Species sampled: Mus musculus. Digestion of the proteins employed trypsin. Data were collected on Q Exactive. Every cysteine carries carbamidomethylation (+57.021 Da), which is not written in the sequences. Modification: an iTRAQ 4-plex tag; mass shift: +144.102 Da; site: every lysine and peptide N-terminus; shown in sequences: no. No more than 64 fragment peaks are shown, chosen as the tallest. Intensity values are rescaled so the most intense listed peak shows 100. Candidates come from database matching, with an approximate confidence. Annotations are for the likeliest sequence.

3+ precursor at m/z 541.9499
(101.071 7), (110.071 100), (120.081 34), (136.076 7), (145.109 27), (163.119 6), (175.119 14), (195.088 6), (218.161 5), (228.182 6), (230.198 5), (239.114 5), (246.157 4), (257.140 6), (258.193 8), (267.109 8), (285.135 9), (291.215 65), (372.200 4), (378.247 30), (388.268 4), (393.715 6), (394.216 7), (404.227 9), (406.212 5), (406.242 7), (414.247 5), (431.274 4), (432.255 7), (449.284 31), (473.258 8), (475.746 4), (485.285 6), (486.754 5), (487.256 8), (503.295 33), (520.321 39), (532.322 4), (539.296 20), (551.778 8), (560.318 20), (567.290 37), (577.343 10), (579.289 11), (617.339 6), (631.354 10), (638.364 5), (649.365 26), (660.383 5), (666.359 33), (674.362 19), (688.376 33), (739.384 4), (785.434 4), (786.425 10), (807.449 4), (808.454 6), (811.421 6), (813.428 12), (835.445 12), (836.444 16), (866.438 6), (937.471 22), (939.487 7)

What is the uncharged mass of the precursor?
From (m/z − 1.00728) × 3 we get 1622.828 Da.

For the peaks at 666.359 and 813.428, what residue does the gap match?
The spacing comes out at 147.069. That corresponds to phenylalanine (F), residue mass 147.068.

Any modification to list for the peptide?
No reportable modification.

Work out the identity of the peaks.
y1 = 291.215; y2 = 406.242; y3 = 503.295; y4 = 617.339; y5 = 674.362; y6 = 811.421; y6^2 = 406.212; b1 = 246.157; b3 = 404.227; b4 = 567.290; b5 = 666.359; b6 = 813.428; b7^2 = 475.746; y3-18 = 485.285; a1 = 218.161; a4 = 539.296; a5 = 638.364; a6 = 785.434; internal HG = 195.088; internal FH-28 = 257.140; internal FH = 285.135; Imm-H = 110.071; Imm-F = 120.081; Imm-Y = 136.076; cleaved tag = 145.109

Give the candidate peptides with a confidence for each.
* TTGYVFHGNPDK (confidence 99%)

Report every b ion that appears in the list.
b1, b3, b4, b5, b6 and b7.

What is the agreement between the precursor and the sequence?
From the calculated m/z, 541.9505, an error of -1.1 ppm follows.

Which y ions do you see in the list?
y1, y2, y3, y4, y5 and y6.

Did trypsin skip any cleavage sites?
No.